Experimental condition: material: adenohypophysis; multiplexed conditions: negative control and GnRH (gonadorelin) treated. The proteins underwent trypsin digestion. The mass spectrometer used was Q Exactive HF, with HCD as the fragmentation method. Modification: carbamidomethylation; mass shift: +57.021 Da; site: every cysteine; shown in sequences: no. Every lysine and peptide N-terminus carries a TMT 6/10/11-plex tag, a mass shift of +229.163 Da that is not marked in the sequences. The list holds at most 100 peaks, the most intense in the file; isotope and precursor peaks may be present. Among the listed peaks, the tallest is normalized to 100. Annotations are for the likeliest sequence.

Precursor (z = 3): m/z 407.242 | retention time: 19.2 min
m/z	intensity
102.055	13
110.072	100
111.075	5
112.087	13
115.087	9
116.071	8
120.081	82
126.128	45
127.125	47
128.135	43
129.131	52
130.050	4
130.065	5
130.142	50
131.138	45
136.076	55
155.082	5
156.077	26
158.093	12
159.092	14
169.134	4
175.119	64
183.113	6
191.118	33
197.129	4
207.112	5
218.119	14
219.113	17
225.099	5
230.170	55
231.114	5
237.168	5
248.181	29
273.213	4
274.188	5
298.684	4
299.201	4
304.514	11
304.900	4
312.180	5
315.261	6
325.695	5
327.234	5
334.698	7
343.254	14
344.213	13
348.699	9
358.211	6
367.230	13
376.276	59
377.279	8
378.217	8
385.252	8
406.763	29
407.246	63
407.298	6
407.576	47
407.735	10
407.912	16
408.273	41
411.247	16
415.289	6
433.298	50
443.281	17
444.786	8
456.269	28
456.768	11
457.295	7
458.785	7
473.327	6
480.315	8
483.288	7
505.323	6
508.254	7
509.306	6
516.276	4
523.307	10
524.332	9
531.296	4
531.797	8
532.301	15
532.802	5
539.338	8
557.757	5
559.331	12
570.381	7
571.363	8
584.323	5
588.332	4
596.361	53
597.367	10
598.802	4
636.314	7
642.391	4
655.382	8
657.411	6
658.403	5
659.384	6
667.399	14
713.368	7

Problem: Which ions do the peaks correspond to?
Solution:
* 110.072 = imm H
* 111.075 = imm H 13C
* 112.087 = imm R-NH3
* 126.128 = reporter
* 127.125 = reporter
* 128.135 = reporter
* 129.131 = reporter
* 130.142 = reporter
* 131.138 = reporter
* 158.093 = y1-NH3
* 175.119 = y1
* 230.170 = whole tag
* 274.188 = y2
* 315.261 = a1
* 343.254 = b1
* 348.699 = b4++
* 407.246 = parent+++
* 407.576 = parent+++ 13C
* 407.912 = parent+++ 13C2
* 411.247 = y3
* 523.307 = b7++
* 524.332 = y4
* 559.331 = b3

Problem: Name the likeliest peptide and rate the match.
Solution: ITN(+0.98)HIHVR
Probability correct: 0.98

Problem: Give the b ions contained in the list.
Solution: b1, b3, b4 and b7.